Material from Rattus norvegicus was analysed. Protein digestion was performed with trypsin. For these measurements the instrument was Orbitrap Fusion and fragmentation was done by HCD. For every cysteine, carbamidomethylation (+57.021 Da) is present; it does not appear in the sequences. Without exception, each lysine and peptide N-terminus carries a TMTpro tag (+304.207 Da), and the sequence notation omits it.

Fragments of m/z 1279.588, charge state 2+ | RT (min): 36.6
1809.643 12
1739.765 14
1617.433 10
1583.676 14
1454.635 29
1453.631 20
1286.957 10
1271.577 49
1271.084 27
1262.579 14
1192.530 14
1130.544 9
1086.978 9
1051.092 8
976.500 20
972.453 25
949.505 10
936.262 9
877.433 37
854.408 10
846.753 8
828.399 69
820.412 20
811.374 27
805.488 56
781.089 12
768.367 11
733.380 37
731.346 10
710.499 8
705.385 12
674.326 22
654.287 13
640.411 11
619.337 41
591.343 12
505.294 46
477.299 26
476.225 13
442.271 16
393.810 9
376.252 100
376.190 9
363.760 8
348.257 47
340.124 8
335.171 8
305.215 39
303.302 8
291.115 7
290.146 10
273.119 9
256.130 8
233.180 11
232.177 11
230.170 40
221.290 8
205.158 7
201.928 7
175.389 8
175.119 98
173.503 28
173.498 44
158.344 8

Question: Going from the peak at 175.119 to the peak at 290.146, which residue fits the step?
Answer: The interval measures 115.027 and matches aspartate (D), residue mass 115.027.

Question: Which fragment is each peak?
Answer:
* 175.119 = y_1
* 290.146 = y_2
* 476.225 = y_3
* 674.326 = y_5
* 731.346 = y_6
* 828.399 = y_7
* 972.453 = y_9
* 1192.530 = y_11
* 1453.631 = y_14
* 376.252 = b_1
* 505.294 = b_2
* 619.337 = b_3
* 733.380 = b_4
* 820.412 = b_5
* 877.433 = b_6
* 976.500 = b_7
* 273.119 = y_2-NH3
* 811.374 = y_7-NH3
* 1262.579 = b_10-NH3
* 348.257 = a_1
* 477.299 = a_2
* 591.343 = a_3
* 705.385 = a_4
* 1271.084 = precursor-NH3++
* 256.130 = GPT internal
* 654.287 = PGPTWD internal
* 305.215 = whole tag
* 1271.577 = precursor-NH3++ 13C
* 1454.635 = y_14 13C

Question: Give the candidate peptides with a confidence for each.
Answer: {"AENNSGVESSSGYGSPGPTWDR": "99%"}

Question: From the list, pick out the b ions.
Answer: b1, b2, b3, b4, b5, b6 and b7.

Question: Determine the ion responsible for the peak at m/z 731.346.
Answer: At m/z 731.346: y_6, corresponding to the last 6 residues (GPTWDR), charge 1+.